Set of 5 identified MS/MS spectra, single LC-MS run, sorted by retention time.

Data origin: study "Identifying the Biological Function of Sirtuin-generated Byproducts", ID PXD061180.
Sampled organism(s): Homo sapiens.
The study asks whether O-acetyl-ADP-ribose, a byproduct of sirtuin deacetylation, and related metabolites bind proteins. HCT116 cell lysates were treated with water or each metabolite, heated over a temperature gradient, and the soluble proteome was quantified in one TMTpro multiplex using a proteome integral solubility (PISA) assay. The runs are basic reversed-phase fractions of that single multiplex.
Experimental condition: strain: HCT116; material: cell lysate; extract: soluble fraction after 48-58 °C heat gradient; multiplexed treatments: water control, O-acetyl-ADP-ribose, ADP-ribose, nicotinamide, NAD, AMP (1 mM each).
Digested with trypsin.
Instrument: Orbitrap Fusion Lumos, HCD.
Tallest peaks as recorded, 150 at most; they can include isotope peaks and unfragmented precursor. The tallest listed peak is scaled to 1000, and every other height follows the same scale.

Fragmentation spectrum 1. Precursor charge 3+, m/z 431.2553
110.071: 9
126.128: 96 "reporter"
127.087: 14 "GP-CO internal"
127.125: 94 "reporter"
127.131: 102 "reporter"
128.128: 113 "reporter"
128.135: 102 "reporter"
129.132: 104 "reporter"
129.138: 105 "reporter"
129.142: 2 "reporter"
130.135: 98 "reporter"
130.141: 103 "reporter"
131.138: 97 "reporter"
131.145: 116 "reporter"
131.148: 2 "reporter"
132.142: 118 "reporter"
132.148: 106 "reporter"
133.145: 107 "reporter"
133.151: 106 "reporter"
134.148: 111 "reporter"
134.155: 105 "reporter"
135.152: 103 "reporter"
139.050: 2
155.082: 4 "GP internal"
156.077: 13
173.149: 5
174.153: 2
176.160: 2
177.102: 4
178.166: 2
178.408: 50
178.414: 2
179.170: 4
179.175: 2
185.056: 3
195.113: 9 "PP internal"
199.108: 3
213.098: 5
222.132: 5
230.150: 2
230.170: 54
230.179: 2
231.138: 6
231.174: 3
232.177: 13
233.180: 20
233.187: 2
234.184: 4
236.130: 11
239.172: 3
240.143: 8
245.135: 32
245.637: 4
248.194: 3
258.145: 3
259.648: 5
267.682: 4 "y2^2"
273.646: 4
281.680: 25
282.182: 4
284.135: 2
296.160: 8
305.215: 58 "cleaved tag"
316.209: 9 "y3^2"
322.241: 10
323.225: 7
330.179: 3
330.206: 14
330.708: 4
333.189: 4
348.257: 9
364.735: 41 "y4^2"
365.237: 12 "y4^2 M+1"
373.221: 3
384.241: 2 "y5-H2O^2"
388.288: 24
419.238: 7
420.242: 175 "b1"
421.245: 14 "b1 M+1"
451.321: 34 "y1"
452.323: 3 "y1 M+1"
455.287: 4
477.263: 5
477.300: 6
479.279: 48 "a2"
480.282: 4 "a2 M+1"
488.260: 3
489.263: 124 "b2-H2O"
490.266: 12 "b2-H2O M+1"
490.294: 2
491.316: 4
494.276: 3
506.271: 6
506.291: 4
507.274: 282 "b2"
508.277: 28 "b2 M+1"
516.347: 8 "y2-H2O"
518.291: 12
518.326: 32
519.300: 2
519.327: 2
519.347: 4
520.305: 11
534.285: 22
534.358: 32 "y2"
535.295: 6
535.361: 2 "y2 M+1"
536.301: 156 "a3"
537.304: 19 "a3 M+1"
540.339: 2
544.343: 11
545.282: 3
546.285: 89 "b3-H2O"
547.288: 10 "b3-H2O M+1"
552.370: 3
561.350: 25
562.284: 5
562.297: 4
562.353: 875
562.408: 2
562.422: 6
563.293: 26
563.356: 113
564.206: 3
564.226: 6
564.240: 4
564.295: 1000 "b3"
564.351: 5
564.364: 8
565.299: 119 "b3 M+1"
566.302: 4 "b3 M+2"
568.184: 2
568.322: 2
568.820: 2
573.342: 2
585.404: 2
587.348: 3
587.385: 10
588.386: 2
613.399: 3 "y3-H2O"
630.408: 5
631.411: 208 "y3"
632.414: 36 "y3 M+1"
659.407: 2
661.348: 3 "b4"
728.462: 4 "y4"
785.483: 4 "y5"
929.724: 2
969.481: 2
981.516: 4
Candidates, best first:
1. [+304.2071]-DSGPPT[-18.0106]K[+304.2071], probability 0.90
PTMs: a TMTpro tag on the N-terminus, dehydration on T6 and a TMTpro tag on K7
Monoisotopic mass: 1290.7429 Da
Error: +0.9 ppm
Backbone bonds with an ion: 6 of 6
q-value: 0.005
Protein match: Nuclear ubiquitous casein and cyclin-dependent kinase substrate 1 (NUCKS1, Q9H1E3)
Protein's organism: Homo sapiens
Stretches of unproven order: none

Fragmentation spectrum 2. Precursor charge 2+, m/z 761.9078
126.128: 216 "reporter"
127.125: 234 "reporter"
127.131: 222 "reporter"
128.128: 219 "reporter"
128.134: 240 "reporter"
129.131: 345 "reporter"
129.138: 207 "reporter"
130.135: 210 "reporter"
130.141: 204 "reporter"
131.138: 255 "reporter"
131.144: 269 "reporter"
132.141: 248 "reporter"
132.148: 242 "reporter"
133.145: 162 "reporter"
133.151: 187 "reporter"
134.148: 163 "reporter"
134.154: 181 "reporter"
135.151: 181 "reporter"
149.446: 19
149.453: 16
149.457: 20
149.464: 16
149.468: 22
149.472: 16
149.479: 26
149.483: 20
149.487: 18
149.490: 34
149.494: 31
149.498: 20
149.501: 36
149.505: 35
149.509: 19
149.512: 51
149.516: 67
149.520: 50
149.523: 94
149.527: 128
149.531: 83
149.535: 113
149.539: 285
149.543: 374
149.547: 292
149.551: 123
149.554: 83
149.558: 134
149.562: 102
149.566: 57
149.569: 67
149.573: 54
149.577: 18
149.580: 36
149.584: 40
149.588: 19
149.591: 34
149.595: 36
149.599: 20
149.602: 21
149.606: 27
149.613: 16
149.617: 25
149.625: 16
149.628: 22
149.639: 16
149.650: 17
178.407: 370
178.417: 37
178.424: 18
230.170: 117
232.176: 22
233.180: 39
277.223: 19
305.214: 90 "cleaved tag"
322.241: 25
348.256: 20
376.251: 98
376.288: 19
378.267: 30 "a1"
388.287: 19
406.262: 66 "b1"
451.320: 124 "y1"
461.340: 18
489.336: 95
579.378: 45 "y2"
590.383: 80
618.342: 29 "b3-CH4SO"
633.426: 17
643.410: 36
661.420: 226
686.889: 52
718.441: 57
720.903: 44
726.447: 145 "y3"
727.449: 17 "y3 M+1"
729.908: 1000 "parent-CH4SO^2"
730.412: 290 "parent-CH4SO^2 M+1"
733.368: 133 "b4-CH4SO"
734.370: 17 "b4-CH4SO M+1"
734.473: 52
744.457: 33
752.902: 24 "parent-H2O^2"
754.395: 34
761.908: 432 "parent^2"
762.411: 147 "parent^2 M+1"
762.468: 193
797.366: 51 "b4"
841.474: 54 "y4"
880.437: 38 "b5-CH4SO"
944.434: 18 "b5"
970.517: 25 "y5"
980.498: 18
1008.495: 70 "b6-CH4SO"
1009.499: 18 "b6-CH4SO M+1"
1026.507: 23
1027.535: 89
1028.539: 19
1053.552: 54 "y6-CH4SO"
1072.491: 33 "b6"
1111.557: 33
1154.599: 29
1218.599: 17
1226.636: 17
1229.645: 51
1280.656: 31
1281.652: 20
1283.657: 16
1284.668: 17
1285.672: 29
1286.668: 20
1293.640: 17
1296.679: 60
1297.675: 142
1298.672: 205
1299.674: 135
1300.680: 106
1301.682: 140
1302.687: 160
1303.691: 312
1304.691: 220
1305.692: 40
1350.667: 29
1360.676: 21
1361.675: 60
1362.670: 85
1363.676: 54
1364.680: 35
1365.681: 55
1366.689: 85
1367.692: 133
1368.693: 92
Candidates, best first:
1. [+304.2071]-TM[+15.9949]EDFQK[+304.2071], probability 0.90
PTMs: a TMTpro tag on the N-terminus, oxidation on M2 and a TMTpro tag on K7
Monoisotopic mass: 1521.7994 Da
Error: +1.1 ppm
Backbone bonds with an ion: 6 of 6
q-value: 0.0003
Protein match: Bifunctional glutamate/proline--tRNA ligase (EPRS1, P07814)
Protein's organism: Homo sapiens
Stretches of unproven order: none

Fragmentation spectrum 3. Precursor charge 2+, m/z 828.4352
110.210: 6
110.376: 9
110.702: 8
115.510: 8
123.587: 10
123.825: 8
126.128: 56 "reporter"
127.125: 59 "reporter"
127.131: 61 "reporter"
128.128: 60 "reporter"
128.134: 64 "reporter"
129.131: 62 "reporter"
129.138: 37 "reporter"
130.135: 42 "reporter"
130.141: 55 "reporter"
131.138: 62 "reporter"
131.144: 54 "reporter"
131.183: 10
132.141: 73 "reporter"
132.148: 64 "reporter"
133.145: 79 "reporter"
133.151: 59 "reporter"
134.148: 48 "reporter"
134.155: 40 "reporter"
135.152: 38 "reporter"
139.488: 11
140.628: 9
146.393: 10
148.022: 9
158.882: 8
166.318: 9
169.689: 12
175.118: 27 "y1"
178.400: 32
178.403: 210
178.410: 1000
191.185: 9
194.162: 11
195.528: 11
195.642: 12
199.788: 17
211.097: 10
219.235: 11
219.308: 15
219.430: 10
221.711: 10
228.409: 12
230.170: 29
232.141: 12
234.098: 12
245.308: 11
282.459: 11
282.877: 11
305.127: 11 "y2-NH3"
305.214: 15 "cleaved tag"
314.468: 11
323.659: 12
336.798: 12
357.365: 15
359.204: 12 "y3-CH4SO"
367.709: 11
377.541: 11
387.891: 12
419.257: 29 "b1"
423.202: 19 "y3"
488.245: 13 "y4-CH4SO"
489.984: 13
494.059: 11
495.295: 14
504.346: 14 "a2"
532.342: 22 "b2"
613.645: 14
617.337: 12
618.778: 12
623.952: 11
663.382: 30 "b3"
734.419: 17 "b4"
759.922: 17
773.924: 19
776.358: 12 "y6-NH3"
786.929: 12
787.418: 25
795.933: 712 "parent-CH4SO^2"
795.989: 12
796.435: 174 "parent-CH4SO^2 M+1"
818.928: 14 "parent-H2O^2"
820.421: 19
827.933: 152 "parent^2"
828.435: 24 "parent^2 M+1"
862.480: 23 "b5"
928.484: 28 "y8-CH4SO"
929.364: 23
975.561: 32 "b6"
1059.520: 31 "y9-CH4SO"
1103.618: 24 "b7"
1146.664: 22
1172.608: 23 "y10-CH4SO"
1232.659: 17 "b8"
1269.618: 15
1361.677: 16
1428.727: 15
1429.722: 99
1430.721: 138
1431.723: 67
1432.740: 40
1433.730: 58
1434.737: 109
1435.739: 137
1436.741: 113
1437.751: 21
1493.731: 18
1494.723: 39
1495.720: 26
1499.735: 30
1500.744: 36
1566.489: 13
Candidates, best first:
1. [+304.2071]-NLMAQLQETM[+15.9949]R via the M+1 peak, probability 0.90
PTMs: a TMTpro tag on the N-terminus and oxidation on M10
Monoisotopic mass: 1653.8503 Da
Backbone bonds with an ion: 9 of 10
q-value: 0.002
Protein match: GTPase-activating protein and VPS9 domain-containing protein 1 (GAPVD1, Q14C86)
Protein's organism: Homo sapiens
Stretches of unproven order: T9-M10

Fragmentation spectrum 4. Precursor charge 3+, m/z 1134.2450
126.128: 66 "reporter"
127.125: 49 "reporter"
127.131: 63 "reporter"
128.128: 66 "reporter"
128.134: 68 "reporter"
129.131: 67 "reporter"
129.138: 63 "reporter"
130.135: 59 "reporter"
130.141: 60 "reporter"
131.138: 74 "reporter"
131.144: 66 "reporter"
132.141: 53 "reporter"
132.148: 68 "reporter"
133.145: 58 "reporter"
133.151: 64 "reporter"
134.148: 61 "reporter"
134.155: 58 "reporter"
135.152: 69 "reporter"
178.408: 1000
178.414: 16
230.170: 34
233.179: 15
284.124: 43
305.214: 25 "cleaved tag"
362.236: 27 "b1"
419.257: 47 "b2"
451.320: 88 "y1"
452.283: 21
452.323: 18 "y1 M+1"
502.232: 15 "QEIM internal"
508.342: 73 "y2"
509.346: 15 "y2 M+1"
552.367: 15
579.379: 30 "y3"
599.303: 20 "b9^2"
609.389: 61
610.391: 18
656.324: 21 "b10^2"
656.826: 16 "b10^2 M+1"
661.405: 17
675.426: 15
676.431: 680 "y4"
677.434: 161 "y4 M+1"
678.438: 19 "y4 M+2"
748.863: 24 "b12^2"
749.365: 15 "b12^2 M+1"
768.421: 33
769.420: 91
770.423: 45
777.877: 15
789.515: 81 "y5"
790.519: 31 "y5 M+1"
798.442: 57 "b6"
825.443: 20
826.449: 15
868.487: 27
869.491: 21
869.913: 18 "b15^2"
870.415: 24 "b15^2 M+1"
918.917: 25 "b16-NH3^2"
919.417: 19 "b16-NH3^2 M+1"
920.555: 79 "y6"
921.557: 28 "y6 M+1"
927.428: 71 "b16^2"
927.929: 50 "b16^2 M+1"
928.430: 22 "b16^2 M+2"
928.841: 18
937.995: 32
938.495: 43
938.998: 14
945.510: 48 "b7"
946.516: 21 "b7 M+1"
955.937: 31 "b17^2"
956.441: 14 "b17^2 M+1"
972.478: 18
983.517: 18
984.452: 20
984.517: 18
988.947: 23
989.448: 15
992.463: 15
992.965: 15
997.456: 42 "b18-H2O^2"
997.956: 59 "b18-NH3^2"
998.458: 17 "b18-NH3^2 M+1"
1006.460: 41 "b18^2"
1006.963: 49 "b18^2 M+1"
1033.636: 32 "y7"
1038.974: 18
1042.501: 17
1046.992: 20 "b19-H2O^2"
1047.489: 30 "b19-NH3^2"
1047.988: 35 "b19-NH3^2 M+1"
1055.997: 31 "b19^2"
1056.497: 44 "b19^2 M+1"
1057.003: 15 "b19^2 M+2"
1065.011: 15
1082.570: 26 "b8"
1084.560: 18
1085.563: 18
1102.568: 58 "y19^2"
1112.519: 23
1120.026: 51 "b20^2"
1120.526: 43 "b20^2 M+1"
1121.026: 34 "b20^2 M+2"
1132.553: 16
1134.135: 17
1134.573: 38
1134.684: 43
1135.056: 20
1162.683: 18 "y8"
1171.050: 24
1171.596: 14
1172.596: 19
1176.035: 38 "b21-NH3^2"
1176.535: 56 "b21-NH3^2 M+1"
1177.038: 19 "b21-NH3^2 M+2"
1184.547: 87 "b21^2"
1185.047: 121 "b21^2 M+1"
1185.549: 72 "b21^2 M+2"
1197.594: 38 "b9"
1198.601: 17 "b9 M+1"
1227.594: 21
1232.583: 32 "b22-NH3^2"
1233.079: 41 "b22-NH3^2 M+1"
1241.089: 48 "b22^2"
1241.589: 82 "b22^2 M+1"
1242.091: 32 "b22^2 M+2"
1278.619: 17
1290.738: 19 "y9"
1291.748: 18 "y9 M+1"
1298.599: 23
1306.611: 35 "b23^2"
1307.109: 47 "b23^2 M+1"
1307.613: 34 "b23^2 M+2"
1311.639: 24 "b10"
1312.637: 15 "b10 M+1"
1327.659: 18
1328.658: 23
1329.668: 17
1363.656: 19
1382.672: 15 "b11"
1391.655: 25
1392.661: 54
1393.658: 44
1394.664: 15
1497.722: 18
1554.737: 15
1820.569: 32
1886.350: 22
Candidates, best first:
1. [+304.2071]-GGPPGQFHDNANGGQN[+0.9840]GTVQEIMIPAGK[+304.2071], probability 0.95
PTMs: a TMTpro tag on the N-terminus, deamidation on N16 and a TMTpro tag on K28
Monoisotopic mass: 3399.7127 Da
Error: +0.1 ppm
Backbone bonds with an ion: 22 of 27
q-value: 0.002
Protein match: Far upstream element-binding protein 2 (KHSRP, Q92945)
Protein's organism: Homo sapiens
Stretches of unproven order: P3-Q6, G13-Q15

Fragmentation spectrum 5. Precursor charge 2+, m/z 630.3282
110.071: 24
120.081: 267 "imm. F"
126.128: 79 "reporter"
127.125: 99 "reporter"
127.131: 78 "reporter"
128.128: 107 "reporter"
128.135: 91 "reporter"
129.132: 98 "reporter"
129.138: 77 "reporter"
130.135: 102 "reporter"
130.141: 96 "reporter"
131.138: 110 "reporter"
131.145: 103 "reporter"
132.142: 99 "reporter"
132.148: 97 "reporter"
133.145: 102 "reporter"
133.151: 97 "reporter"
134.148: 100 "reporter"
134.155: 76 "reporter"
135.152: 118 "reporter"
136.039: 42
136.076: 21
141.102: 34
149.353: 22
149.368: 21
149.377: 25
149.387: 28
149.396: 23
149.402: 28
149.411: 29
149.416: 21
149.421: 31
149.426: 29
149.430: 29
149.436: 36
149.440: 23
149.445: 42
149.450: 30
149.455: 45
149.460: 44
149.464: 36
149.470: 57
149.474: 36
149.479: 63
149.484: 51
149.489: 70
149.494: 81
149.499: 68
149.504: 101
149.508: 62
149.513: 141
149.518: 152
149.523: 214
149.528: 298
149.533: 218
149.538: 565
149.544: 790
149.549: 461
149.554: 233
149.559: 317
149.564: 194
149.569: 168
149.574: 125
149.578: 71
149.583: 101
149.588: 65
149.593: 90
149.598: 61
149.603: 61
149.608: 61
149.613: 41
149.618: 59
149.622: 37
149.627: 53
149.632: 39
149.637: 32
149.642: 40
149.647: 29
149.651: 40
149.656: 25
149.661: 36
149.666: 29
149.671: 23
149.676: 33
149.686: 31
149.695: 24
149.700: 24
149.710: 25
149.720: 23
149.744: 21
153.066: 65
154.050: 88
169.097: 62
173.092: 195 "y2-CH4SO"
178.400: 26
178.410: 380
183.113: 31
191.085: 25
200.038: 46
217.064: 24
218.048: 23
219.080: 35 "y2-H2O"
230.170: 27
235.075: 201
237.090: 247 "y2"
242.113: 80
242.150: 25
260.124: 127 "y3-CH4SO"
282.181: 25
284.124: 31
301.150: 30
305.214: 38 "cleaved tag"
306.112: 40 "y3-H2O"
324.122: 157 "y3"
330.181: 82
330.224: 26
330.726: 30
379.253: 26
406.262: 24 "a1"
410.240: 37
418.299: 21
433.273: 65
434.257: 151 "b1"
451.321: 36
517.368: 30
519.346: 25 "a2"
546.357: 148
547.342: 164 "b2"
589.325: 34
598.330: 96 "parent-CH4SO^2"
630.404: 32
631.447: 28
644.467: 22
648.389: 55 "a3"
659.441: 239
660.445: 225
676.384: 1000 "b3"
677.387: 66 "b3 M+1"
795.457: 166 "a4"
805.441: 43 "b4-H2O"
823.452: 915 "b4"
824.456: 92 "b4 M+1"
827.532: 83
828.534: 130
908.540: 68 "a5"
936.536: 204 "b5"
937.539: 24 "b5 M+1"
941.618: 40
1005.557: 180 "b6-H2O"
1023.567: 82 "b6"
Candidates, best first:
1. [+304.2071]-ELEFLSM[+15.9949]A, probability 0.99
PTMs: a TMTpro tag on the N-terminus and oxidation on M7
Monoisotopic mass: 1258.6440 Da
Error: -1.7 ppm
Backbone bonds with an ion: 6 of 7
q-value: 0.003
Protein match: Acidic leucine-rich nuclear phosphoprotein 32 family member E (ANP32E, Q9BTT0)
Protein's organism: Homo sapiens
Stretches of unproven order: M7-A8